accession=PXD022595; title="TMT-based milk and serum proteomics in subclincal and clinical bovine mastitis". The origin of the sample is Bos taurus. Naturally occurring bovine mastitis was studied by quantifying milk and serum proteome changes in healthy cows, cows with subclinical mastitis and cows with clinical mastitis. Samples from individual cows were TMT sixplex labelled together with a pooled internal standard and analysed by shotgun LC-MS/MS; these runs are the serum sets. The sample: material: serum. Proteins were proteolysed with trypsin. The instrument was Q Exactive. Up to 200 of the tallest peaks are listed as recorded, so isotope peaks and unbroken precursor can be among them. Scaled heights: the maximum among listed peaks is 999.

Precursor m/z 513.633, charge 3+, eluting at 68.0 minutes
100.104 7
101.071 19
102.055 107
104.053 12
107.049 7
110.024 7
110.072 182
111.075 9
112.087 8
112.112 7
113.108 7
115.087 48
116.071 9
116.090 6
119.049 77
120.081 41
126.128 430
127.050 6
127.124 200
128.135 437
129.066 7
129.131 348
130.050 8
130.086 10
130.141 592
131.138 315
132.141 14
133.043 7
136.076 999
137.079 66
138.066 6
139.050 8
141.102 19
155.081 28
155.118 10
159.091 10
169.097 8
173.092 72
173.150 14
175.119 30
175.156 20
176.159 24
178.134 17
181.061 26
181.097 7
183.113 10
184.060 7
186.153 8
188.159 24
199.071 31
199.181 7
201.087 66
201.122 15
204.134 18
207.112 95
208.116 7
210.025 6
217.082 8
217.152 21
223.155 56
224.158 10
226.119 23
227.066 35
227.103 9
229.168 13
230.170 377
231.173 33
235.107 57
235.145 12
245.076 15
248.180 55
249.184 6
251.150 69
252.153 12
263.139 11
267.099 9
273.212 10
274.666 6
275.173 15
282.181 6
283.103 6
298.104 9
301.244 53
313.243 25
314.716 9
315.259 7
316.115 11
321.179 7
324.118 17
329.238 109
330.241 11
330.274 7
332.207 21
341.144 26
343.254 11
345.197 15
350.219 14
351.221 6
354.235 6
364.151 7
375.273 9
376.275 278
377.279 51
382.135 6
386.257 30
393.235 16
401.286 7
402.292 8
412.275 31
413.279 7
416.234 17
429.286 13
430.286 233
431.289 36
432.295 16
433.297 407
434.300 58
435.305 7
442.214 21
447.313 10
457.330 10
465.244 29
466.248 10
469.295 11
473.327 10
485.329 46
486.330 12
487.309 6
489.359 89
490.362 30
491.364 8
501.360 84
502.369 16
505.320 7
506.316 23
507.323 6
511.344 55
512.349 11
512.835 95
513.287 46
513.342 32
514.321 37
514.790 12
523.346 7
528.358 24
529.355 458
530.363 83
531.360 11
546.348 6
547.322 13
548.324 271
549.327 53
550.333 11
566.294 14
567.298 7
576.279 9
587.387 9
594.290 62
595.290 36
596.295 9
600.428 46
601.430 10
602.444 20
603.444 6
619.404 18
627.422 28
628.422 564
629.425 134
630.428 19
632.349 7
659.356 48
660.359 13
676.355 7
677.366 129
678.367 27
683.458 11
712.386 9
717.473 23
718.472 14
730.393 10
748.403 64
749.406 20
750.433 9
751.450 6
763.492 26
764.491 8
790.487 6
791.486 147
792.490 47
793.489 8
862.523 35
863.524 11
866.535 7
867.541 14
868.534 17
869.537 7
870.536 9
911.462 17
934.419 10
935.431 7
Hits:
#1 (+229.16)-VTVVYAEDGK(+229.16), very high
Theoretical neutral mass: 1537.8758 Da
Explained intensity: 76%
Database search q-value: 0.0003
Protein: Paraoxonase (PON1, Q2KIW1)
Neutral mass: 1537.877 Da
Stretches of unproven order: none
Identified fragments:
376.275: y1
433.297: y2
217.152: y2(2+)
548.324: y3
274.666: y3(2+)
677.366: y4
748.403: y5
911.462: y6
329.238: b1
430.286: b2
529.355: b3
628.422: b4
791.486: b5
862.523: b6
659.356: y4-18
730.393: y5-18
412.275: b2-18
511.344: b3-18
301.244: a1
402.292: a2
501.360: a3
600.428: a4
763.492: a5
173.092: internal AE-28
183.113: internal TV-18
201.087: internal AE
201.122: internal TV
207.112: internal YA-28
217.082: internal ED-28
227.066: internal ED-18
235.107: internal YA
235.145: internal VY-28
245.076: internal ED
263.139: internal VY
298.104: internal AED-18
316.115: internal AED
364.151: internal YAE
102.055: E immonium
136.076: Y immonium
230.170: cleaved tag
126.128: tag reporter
127.124: tag reporter
128.135: tag reporter
129.131: tag reporter
130.141: tag reporter
131.138: tag reporter
132.141: tag reporter M+1
137.079: Y immonium M+1
208.116: internal YA-28 M+1
231.173: cleaved tag M+1
330.241: b1 M+1
377.279: y1 M+1
413.279: b2-18 M+1
431.289: b2 M+1
432.295: b2 M+2
434.300: y2 M+1
435.305: y2 M+2
512.349: b3-18 M+1
549.327: y3 M+1
550.333: y3 M+2
601.430: a4 M+1
629.425: b4 M+1
630.428: b4 M+2
660.359: y4-18 M+1
678.367: y4 M+1
749.406: y5 M+1
764.491: a5 M+1
792.490: b5 M+1
793.489: b5 M+2
863.524: b6 M+1